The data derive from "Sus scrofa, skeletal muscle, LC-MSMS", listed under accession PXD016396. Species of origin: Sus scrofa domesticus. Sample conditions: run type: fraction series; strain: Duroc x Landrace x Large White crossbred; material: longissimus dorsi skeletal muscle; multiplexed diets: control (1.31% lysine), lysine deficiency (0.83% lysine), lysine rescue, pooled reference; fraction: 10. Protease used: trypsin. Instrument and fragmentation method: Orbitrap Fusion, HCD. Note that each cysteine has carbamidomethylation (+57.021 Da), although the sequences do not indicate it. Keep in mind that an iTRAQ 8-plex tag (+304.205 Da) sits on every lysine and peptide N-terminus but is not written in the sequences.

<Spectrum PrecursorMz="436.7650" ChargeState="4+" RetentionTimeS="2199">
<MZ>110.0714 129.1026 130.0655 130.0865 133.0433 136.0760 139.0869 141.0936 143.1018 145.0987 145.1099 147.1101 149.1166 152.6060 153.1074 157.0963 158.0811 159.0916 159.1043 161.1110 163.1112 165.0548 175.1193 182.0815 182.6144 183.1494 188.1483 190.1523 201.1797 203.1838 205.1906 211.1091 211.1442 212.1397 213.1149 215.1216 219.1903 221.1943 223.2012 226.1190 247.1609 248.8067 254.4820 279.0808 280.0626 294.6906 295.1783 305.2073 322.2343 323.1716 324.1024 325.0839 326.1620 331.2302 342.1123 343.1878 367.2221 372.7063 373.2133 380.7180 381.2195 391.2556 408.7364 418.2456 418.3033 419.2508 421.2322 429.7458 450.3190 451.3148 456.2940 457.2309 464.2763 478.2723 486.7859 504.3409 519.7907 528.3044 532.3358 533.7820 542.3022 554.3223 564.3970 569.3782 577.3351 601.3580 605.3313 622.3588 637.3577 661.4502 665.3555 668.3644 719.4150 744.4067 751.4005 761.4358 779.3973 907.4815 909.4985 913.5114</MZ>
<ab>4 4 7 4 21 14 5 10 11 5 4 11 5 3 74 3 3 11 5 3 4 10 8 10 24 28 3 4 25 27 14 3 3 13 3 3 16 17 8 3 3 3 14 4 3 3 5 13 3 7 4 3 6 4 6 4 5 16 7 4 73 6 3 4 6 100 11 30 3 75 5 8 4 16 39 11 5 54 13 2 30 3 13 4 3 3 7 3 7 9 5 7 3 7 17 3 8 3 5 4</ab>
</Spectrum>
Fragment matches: 451.3148 = y1, 564.3970 = y2, 661.4502 = y3, 331.2302 = y3++, 419.2508 = b1, 605.3313 = b2, 761.4358 = b3, 381.2195 = b3++, 429.7458 = b4++, 478.2723 = b5++, 542.3022 = b6++, 744.4067 = b3-NH3, 372.7063 = b3-NH3++, 421.2322 = b4-NH3++, 533.7820 = b6-NH3++, 391.2556 = a1, 577.3351 = a2, 323.1716 = int(PPQ), 159.0916 = immonium W
Interpretation: NWRPPQPIK
Confidence: confident
Alternatives: nothing close
Modifications: only the fixed ones | Matched intensity: 36%